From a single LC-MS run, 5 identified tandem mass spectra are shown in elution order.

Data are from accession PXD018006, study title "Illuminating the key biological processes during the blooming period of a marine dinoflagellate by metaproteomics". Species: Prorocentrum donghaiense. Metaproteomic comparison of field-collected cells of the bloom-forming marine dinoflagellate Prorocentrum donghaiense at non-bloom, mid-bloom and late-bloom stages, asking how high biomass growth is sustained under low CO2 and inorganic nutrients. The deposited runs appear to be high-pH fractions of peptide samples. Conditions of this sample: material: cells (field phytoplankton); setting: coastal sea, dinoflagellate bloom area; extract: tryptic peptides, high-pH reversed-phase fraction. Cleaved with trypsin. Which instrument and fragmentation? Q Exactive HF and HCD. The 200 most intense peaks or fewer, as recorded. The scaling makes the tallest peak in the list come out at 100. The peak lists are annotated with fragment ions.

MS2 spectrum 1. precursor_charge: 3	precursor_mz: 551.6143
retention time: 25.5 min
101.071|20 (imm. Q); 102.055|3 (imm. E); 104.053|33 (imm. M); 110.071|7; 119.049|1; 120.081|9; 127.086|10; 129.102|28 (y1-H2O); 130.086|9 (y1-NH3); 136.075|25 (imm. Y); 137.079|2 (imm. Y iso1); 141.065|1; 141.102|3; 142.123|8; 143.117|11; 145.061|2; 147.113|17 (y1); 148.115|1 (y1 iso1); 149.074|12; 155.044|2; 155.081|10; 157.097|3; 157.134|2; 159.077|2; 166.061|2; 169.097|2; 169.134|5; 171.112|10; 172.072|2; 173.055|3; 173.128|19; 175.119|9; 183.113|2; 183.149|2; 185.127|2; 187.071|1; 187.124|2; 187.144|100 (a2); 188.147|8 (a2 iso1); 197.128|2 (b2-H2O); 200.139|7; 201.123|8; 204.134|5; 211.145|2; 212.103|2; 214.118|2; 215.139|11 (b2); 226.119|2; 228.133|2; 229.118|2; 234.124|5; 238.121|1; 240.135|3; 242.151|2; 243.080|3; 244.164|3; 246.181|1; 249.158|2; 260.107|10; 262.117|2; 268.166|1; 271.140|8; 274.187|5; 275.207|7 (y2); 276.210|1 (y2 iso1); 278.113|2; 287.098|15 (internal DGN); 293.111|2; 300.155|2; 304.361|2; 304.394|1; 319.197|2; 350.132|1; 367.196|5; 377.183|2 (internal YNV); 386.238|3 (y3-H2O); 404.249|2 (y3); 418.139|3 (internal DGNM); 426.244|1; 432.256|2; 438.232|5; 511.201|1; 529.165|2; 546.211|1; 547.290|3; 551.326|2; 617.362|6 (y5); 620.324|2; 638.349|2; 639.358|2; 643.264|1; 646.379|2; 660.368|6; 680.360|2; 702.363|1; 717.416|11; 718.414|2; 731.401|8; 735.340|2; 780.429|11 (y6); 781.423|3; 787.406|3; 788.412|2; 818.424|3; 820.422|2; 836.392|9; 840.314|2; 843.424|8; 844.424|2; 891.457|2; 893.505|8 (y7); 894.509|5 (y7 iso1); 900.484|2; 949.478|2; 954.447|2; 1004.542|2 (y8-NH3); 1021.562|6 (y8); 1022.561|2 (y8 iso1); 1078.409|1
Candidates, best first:
1. TIDGNMQLYNVEKK | 99%
Cleavages seen: 8 of 13
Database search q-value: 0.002
Precursor neutral mass: 1651.821 Da

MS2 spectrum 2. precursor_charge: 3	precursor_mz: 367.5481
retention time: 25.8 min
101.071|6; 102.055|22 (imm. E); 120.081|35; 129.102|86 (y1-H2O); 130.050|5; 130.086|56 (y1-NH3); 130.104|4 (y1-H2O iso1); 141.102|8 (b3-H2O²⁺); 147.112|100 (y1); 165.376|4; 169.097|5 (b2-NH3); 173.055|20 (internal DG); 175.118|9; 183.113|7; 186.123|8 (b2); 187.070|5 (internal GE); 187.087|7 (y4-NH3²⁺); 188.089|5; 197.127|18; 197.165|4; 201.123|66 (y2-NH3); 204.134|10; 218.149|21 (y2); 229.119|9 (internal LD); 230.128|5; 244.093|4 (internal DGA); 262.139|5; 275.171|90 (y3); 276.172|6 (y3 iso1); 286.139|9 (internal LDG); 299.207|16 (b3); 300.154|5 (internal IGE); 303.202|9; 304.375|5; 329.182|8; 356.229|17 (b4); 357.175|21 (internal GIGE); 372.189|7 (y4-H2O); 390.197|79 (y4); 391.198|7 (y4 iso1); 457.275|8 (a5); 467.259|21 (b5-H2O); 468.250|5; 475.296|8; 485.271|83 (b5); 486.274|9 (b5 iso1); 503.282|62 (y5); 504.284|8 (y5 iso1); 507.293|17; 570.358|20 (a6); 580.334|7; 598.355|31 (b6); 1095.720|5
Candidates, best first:
1. KGIGEILDGAK | 99%
Cleavages seen: 9 of 10
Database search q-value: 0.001
Precursor neutral mass: 1099.622 Da

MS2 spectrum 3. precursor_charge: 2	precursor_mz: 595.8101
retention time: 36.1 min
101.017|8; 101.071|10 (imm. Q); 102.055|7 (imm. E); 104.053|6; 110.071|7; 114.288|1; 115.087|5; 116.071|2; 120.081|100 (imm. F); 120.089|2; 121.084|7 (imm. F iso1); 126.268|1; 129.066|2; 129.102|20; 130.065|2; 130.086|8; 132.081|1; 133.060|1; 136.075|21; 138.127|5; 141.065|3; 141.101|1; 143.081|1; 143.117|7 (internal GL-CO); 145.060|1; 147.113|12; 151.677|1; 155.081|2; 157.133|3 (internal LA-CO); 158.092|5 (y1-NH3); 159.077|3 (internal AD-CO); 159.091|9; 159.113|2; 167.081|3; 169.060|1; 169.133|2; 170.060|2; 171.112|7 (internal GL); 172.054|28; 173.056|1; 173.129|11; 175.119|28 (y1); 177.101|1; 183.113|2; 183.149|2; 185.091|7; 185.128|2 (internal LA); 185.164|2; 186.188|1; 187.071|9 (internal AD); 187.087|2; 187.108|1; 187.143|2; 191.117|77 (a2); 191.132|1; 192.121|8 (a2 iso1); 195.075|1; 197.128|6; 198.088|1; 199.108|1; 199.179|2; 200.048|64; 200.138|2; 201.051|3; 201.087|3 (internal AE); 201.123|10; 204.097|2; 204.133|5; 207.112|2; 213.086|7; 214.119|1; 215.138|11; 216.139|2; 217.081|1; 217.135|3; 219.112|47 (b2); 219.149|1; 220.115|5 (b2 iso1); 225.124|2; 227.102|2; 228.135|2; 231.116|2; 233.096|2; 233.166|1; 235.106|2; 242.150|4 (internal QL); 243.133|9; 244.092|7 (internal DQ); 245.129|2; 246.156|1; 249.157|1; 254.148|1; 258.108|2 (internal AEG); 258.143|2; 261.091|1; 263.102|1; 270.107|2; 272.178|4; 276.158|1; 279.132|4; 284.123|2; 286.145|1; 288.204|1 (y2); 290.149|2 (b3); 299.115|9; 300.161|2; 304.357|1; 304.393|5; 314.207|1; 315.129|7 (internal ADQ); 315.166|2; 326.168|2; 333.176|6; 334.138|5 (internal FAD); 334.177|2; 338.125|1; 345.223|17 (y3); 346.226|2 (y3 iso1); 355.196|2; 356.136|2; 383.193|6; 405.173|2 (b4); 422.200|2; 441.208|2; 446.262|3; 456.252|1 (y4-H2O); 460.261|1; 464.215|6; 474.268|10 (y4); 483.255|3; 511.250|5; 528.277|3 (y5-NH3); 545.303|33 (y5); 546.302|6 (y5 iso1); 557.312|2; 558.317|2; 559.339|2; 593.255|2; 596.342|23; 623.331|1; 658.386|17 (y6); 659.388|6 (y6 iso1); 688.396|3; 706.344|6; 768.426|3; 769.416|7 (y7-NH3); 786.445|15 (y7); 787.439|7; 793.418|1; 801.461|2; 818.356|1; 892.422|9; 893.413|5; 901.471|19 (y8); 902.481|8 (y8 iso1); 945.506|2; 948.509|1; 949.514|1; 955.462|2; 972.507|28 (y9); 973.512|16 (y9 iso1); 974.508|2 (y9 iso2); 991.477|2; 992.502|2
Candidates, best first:
1. AFADQLAEGLR | 99%
Cleavages seen: 9 of 10
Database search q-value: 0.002
Precursor neutral mass: 1189.606 Da

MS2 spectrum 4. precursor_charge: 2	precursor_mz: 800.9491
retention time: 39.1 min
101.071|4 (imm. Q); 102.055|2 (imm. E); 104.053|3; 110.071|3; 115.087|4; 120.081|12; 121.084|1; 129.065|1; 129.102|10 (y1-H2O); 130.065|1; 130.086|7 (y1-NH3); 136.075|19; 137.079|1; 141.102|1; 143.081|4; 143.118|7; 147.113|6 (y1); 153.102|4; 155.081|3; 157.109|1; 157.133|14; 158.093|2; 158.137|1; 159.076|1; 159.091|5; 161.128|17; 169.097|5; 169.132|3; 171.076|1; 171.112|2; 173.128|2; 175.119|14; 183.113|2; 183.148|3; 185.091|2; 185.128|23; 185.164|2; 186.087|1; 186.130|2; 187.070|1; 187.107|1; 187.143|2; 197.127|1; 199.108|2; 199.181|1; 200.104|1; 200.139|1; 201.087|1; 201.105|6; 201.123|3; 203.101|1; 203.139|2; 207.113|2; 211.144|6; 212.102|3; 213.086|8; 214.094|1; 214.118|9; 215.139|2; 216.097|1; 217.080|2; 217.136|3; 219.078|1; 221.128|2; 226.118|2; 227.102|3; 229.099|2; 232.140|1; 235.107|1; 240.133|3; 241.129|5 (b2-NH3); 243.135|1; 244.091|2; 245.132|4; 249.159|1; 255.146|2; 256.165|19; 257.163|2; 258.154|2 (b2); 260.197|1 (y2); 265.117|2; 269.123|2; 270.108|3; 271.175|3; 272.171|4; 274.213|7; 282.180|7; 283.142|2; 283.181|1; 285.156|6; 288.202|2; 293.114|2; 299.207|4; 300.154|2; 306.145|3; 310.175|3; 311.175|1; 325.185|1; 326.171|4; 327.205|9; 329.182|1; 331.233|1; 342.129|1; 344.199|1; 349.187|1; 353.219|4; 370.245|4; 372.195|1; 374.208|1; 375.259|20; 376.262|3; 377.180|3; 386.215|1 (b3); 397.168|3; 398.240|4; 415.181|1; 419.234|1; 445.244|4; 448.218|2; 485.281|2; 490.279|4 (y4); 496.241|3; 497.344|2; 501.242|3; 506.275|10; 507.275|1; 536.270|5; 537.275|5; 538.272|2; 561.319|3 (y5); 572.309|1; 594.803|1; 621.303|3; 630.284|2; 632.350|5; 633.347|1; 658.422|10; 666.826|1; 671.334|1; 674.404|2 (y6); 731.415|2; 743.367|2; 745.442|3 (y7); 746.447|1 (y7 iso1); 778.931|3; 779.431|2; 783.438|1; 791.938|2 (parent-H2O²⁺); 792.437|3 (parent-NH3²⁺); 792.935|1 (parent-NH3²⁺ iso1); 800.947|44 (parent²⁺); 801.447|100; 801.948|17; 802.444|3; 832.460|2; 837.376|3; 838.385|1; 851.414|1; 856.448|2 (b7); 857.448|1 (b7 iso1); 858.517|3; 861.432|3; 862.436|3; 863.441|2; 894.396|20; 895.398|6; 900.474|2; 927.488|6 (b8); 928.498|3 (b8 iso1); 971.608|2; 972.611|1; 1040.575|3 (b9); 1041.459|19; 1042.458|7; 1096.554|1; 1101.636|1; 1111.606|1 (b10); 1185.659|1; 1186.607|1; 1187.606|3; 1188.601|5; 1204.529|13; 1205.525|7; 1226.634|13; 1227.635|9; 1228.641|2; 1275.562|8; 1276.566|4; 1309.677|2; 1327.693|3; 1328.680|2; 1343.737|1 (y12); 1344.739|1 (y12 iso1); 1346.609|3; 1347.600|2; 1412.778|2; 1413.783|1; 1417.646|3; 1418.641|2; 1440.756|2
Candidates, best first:
1. TRQEELVAIAETIK | 90%
Cleavages seen: 8 of 13
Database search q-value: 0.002
Precursor neutral mass: 1599.884 Da

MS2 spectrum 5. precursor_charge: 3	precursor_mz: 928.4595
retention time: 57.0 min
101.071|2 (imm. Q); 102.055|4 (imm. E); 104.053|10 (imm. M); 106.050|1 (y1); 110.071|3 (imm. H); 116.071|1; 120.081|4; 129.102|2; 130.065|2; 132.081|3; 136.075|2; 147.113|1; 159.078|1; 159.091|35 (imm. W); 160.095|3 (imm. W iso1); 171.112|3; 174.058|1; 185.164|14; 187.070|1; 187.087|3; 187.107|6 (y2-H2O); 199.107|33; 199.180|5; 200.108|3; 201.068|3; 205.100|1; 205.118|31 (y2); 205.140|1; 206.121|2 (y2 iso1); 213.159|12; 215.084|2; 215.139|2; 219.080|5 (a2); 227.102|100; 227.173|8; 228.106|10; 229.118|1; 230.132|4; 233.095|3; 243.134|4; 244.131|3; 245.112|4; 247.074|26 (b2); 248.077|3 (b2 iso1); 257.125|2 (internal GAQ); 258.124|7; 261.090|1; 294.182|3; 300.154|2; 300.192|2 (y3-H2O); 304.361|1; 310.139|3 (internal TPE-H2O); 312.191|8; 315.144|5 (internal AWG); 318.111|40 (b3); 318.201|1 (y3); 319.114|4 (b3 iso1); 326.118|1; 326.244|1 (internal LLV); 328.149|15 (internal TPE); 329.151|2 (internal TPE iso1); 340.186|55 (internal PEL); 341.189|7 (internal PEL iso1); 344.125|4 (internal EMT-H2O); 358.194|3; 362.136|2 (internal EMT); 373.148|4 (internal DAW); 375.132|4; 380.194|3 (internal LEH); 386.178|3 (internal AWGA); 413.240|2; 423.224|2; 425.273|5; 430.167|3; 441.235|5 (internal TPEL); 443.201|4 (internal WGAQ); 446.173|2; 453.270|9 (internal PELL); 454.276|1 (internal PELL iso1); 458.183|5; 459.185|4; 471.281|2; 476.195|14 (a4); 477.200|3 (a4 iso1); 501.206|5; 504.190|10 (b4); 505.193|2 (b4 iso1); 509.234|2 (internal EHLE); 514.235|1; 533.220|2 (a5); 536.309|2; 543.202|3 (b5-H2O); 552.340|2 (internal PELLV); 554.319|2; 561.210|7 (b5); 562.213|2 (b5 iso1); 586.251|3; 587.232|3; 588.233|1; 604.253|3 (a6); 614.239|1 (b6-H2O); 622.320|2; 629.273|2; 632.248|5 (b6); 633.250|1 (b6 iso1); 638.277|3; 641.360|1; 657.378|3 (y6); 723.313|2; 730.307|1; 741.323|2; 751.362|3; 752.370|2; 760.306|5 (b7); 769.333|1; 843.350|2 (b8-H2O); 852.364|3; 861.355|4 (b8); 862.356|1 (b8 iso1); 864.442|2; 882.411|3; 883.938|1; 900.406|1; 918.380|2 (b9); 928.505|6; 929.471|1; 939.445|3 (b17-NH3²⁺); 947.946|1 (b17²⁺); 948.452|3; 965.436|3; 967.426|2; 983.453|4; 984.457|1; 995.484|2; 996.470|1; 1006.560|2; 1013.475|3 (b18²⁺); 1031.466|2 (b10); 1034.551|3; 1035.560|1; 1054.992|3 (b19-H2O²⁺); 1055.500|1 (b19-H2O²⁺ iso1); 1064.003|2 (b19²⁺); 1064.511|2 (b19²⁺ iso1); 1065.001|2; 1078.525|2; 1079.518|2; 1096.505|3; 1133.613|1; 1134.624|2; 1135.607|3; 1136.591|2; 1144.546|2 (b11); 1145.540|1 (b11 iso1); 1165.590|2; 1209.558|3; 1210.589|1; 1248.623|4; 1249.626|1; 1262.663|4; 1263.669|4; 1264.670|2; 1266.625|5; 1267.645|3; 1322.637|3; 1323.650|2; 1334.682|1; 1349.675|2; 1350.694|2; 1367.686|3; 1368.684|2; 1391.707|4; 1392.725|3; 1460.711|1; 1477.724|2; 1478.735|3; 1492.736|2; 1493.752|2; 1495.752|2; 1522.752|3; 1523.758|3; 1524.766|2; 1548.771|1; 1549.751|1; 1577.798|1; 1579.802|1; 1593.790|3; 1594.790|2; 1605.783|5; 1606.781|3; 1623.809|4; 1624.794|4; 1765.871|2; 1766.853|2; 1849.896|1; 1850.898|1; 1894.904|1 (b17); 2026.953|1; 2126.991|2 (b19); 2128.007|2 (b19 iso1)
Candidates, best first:
1. MDAWGAQTGLLLEHLEEMTPELLVS | 99%
Cleavages seen: 16 of 24
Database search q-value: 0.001
Precursor neutral mass: 2782.357 Da